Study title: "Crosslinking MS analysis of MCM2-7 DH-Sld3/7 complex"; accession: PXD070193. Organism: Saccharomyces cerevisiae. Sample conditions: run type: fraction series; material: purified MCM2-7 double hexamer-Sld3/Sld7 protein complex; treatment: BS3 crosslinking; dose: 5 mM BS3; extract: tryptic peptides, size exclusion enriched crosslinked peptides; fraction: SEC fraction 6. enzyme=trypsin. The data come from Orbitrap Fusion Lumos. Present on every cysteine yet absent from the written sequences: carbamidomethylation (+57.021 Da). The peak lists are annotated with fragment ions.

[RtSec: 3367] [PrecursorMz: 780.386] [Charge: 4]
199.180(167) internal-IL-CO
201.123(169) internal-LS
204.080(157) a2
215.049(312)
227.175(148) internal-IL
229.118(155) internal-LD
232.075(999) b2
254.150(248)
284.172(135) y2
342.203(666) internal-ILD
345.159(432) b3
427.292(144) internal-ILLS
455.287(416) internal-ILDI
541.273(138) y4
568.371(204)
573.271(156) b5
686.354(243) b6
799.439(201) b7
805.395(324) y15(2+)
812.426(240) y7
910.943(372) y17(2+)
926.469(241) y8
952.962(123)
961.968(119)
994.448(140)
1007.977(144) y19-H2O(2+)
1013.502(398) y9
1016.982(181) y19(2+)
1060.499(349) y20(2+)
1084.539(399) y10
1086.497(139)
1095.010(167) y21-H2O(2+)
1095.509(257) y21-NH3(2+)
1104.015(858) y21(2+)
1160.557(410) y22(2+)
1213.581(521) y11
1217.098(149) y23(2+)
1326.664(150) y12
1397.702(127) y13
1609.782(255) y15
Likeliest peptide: ACILDILLSSET(-18.01)PNPDAIEASNGTIQEHK
How sure: weak, 55%
Not ruled out: ACILDILLSSE(-18.01)TPNPDAIEASNGTIQEHK - very weak, 25%; ACILDILLSS(-18.01)ETPNPDAIEASNGTIQEHK - very weak, 5%
The site of the modification is ambiguous.
Protein match: DNA replication regulator SLD3 (SLD3, P53135)
Residues: 350-378
Taxon: Saccharomyces cerevisiae
Precursor neutral mass: 3117.515 Da